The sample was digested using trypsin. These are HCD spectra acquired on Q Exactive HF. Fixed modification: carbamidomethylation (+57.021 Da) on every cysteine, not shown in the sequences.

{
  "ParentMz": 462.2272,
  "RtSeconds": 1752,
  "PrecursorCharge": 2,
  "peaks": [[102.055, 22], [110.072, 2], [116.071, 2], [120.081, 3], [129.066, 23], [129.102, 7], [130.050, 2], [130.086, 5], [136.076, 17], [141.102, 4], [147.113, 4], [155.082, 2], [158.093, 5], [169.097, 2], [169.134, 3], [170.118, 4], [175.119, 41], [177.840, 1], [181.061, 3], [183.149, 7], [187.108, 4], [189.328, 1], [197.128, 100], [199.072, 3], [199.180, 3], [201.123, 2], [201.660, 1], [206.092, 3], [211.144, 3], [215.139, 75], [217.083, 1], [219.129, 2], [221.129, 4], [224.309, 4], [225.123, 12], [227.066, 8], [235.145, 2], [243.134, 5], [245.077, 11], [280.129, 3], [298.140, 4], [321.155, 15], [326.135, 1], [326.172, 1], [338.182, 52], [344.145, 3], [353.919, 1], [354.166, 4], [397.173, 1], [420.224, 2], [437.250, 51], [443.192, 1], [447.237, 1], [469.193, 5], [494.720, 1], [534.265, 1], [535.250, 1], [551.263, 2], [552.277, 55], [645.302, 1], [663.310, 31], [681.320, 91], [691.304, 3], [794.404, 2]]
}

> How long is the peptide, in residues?
Residues: 7.

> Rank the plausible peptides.
EIEDVYR, 99%

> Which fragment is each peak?
102.06 (a1), 136.08 (imm. Y), 158.09 (y1-NH3), 175.12 (y1), 215.14 (a2), 217.08 (int ED-CO), 225.12 (b2-H2O), 227.07 (int ED-H2O), 243.13 (b2), 245.08 (int ED), 321.16 (y2-NH3), 326.14 (int EDV-H2O), 338.18 (y2), 344.15 (int EDV), 354.17 (b3-H2O), 420.22 (y3-NH3), 437.25 (y3), 469.19 (b4-H2O), 534.27 (y4-H2O), 535.25 (y4-NH3), 552.28 (y4), 663.31 (y5-H2O), 681.32 (y5), 794.40 (y6)